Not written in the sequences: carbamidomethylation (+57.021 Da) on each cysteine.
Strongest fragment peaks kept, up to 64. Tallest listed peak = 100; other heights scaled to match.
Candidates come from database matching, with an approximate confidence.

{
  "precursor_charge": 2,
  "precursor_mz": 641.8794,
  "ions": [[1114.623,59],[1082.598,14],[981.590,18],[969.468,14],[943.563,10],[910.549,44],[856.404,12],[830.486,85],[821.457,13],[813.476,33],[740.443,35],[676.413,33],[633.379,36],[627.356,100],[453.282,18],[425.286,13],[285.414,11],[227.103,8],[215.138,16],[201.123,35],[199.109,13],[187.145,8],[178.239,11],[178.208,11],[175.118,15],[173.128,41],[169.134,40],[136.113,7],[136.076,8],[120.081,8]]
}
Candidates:
  SLTAGLLPQLNR [0.99]
PTMs: none | Formula: C56H99N17O17 | Calculated monoisotopic mass: 1281.7405 Da | Mass error: +2.9 ppm | Explained intensity: 37% | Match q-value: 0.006 | Neutral mass: 1281.744 Da | Residues whose order the peaks leave open: S1-L2, G5-L6, P8-N11
Peak annotations: 173.128 is a(2)+, 175.118 is y(1)+, 201.123 is b(2)+, 627.356 is y(5)+, 740.443 is y(6)+, 910.549 is y(8)+, 981.590 is y(9)+

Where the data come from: The study covers Spodoptera frugiperda and Trichoplusia ni. The sample: strain: High Five; material: cells; extract: tryptic peptides, high pH reversed-phase prefractionated; method: MaxQuant Andromeda peak list, HCD FTMS. Proteolysis was carried out with trypsin. Where isotope peaks gave a fragment's charge, it was converted to its singly charged m/z.